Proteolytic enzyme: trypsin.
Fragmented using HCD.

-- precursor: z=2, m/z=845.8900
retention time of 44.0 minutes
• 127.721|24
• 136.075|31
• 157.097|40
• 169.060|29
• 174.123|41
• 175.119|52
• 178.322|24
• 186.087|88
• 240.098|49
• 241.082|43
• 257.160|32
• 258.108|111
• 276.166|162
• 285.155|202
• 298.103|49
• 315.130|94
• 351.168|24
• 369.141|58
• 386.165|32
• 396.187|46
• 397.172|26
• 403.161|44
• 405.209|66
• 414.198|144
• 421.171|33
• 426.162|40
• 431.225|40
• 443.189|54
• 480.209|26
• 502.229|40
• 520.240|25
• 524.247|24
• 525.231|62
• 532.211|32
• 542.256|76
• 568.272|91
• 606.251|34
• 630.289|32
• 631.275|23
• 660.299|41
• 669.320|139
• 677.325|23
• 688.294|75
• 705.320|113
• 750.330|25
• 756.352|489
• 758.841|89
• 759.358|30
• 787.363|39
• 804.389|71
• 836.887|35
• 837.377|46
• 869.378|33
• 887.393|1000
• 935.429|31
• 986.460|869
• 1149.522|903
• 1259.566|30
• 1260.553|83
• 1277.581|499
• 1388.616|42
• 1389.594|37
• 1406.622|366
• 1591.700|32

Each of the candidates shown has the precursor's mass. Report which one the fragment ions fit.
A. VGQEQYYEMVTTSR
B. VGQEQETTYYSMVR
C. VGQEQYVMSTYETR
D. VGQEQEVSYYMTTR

VGQEQYVMSTYETR, listed as C. Per candidate, the matched b and y ions number 11 for A, 9 for B, 19 for C and 10 for D.

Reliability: secure
Peak annotations: 175.119 y1+; 276.166 y2+; 405.209 y3+; 568.272 y4+; 669.320 y5+; 756.352 y6+; 887.393 y7+; 986.460 y8+; 1149.522 y9+; 1277.581 y10+; 1406.622 y11+; 1591.700 y13+; 157.097 b2+; 285.155 b3+; 414.198 b4+; 542.256 b5+; 705.320 b6+; 804.389 b7+; 935.429 b8+; 869.378 y7-H2O+; 1259.566 y10-H2O+; 1260.553 y10-NH3+; 630.289 y10-H2O++; 1388.616 y11-H2O+; 1389.594 y11-NH3+; 758.841 y12-H2O++; 396.187 b4-H2O+; 397.172 b4-NH3+; 524.247 b5-H2O+; 525.231 b5-NH3+; 688.294 b6-NH3+; 787.363 b7-NH3+; 257.160 a3+; 677.325 a6+; 836.887 precursor-H2O++; 837.377 precursor-NH3++; 186.087 int(GQ); 240.098 int(QE-H2O); 258.108 int(QE); 315.130 int(GQE); 386.165 int(QEQ); 403.161 int(EQY-H2O); 421.171 int(EQY); 443.189 int(GQEQ); 520.240 int(EQYV); 136.075 immonium Y